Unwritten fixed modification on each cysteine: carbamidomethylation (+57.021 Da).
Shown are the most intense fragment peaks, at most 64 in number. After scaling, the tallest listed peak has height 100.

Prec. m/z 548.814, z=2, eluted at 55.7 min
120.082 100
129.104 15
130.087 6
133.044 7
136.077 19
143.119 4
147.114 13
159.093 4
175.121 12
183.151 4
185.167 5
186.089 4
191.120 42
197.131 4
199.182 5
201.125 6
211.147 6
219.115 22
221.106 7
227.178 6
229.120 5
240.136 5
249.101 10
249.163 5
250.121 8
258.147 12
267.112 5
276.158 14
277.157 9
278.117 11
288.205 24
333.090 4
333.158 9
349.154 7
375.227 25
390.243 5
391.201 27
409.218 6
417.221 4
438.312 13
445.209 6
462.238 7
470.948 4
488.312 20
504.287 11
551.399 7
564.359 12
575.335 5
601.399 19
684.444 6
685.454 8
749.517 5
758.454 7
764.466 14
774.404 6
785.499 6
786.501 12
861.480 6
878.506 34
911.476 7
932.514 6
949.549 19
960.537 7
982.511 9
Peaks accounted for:
120.082: F immonium
129.104: y1-H2O
130.087: y1-NH3
136.077: Y immonium
147.114: y1
186.089: internal AN
191.120: a2
199.182: internal LI-CO
201.125: internal VE-CO
219.115: b2
227.178: internal LI
229.120: internal VE
249.163: internal YL-CO
250.121: internal NY-CO
258.147: y2-H2O
276.158: y2
277.157: internal YL
278.117: internal NY
333.158: b3
349.154: internal ANY
375.227: y3
390.243: internal YLI
391.201: internal NYL
462.238: internal ANYL
488.312: y4
504.287: internal NYLI
601.399: y5
764.466: y6
861.480: y7-NH3
878.506: y7
932.514: y8-NH3
949.549: y8
Best hit: FANYLIVEK, probability 90%
Modified residues: none
Formula: C53H81N11O14
Calculated mass: 1095.5964 Da
Intensity explained: 69%
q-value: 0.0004
Precursor neutral mass: 1095.613 Da
Stretches of unproven order: none

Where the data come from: Digestion of the proteins employed trypsin. Spectra were acquired by HCD fragmentation; the instrument was Orbitrap Fusion Lumos.